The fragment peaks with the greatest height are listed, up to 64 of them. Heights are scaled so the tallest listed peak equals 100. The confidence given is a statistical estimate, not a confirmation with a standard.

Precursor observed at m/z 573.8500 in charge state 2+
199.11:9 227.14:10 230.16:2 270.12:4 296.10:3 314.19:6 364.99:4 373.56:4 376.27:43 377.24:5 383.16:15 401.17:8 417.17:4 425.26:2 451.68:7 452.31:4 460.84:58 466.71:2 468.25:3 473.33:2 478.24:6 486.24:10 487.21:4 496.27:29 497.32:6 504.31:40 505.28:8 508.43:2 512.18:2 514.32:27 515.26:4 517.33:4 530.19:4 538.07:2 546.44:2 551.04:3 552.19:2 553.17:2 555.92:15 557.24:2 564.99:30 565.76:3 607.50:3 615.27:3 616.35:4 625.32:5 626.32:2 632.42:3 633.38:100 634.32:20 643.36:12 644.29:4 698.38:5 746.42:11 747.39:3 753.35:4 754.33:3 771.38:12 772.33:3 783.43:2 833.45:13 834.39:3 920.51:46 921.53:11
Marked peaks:
y3	633.38
y6 2+	460.84
y6	920.51
y1	376.27
y2	504.31
p-H2O 2+	564.99
b5-H2O	496.27
b5	514.32
y3 13C	634.32
b4-H2O	383.16
y5	833.45
b7	771.38
b6	643.36
y6 13C	921.53
y4	746.42
b2	227.14
y2-H2O or a5	486.24
a2	199.11
b4	401.17
y2 13C	505.28
b5-H2O 13C	497.32
b3	314.19
y1 13C	377.24
b6-H2O	625.32
y3-NH3	616.35
b5 13C	515.26
b7-H2O	753.35
y7 2+	517.33
b6 13C	644.29
y4 13C	747.39
b7 13C	772.33
y5 13C	834.39
b3-H2O	296.10
First choice: IISSIEQK[+229.1629]
Probability: 99%
Molecular formula: C48[13C]4H92N11[15N]O16 | Monoisotopic mass: 1145.6859 Da | Error: -0.4 ppm | Share of listed intensity explained: 84% | Protein: 14-3-3 protein epsilon (YWHAE, P62258) | Location: 62-69 | Neutral mass: 1145.685 Da | Order taken from the database: none

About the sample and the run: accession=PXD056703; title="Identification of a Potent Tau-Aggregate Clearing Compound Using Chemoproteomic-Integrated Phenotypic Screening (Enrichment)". The sample under study is from Homo sapiens. Sample conditions: strain: SH-SY5Y; material: cell lysate; extract: streptavidin enrichment of probe-labelled proteins. Proteins were digested with trypsin. Data were collected with CID fragmentation on Orbitrap Fusion Lumos. The fragment scans are low resolution (about ±0.5 m/z).